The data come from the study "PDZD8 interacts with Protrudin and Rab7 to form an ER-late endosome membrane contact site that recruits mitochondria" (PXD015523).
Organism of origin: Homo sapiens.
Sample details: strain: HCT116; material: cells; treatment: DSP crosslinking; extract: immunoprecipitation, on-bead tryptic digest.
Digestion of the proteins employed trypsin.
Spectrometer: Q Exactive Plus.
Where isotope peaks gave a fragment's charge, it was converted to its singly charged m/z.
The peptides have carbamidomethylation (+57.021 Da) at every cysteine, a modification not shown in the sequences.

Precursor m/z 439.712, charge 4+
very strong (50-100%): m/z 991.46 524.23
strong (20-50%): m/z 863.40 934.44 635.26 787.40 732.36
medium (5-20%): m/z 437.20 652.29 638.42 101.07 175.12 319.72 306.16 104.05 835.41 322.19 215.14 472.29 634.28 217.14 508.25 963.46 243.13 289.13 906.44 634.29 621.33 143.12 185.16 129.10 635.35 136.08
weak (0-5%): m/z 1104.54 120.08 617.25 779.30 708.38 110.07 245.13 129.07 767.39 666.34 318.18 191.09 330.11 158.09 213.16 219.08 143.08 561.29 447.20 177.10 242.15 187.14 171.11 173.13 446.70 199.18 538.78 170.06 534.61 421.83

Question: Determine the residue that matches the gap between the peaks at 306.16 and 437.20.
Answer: Gap 131.04: methionine (M), residue mass 131.04.

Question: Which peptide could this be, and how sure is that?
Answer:
1. VLHHMGGMAGLQSMMR - firm, 99%

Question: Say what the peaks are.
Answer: 101.07 is imm(Q), 104.05 is imm(M), 110.07 is imm(H), 129.07 is internal AG, 143.12 is internal GL-CO, 158.09 is y1-NH3, 171.11 is internal GL, 175.12 is y1, 185.16 is a2, 191.09 is internal SM-CO, 213.16 is b2, 219.08 is internal SM, 242.15 is internal LQ, 289.13 is y2-NH3, 306.16 is y2, 437.20 is y3, 524.23 is y4, 634.28 is y5-H2O, 635.26 is y5-NH3, 652.29 is y5, 732.36 is b7, 835.41 is a8, 863.40 is b8, 906.44 is a9, 934.44 is b9, 963.46 is a10, 991.46 is b10, 1104.54 is b11